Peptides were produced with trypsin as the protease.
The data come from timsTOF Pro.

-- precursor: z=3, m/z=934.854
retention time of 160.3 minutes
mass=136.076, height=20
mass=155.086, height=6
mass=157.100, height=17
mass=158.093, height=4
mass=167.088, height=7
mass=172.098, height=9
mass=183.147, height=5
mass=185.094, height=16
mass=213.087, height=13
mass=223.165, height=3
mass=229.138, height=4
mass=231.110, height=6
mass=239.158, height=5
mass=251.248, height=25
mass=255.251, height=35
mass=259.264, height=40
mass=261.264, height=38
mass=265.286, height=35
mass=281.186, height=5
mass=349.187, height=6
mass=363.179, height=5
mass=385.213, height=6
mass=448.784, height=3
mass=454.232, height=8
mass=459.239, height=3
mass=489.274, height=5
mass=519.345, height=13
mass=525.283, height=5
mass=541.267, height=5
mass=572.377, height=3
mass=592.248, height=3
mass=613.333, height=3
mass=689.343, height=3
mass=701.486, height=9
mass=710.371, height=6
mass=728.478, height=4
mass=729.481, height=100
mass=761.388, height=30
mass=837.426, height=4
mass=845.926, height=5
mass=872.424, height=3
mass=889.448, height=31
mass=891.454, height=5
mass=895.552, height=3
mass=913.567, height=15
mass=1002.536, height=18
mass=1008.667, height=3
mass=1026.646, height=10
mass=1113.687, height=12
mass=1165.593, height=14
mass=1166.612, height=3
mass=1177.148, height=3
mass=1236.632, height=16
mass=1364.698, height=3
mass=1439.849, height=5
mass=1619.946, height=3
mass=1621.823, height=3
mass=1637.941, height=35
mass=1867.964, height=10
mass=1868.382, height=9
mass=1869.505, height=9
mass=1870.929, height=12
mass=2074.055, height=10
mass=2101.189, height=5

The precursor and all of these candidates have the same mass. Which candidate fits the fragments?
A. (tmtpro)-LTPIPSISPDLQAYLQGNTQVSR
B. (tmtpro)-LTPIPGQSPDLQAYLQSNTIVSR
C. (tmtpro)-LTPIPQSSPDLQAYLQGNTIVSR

Selected: A, (tmtpro)-LTPIPSISPDLQAYLQGNTQVSR.

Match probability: 99%
Marked peaks: {"Y immonium": 136.076, "y1-NH3": 158.093, "internal PD": 213.087, "internal PDLQ": 454.232, "y4": 489.274, "b2": 519.345, "a4": 701.486, "b4": 729.481, "y7": 761.388, "y8-NH3": 872.424, "y8": 889.448, "b6-H2O": 895.552, "b6": 913.567, "y9": 1002.536, "b7": 1026.646, "b8": 1113.687, "y10": 1165.593, "y11": 1236.632, "y12": 1364.698, "b13-H2O": 1619.946, "b13": 1637.941, "y19": 2074.055}